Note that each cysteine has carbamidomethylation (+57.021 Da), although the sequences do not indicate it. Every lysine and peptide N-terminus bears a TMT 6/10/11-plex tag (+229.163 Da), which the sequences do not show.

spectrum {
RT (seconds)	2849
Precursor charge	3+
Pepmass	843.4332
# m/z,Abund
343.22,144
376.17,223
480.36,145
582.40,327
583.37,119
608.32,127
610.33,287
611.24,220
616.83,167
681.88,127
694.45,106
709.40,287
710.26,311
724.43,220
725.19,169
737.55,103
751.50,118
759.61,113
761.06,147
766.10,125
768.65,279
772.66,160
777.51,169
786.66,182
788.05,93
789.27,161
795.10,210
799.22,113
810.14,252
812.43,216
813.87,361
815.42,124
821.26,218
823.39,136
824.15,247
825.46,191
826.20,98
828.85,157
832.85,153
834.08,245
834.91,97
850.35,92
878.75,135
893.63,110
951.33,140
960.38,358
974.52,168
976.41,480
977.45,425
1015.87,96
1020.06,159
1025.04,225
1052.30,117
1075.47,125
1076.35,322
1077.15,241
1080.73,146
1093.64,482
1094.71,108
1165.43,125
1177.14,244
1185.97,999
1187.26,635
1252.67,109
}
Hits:
  LHEQLTESEQAAQCYIK with a sodium ion in place of a proton (+21.982 Da) (unlocalised), probability 90%
Neutral mass: 2527.278 Da
Identified fragments: 343.22 b1; 376.17 y1; 480.36 b2; 737.55 b4; 759.61 b11(2+); 789.27 y11(2+); 795.10 b12(2+); 812.43 y4; 960.38 y14(2+); 1025.04 y15(2+); 1080.73 b7; 1093.64 y16(2+)

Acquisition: The study covers Homo sapiens and Mus musculus. Sample details: material: sorted blood reticulocytes; method: TMT multiplexed, SPS-MS3 with FAIMS; fraction: BPRP fraction 01. Enzymatic digestion was performed using trypsin. The data were collected using CID fragmentation. Low-resolution MS/MS; allow 0.5 m/z on fragment masses.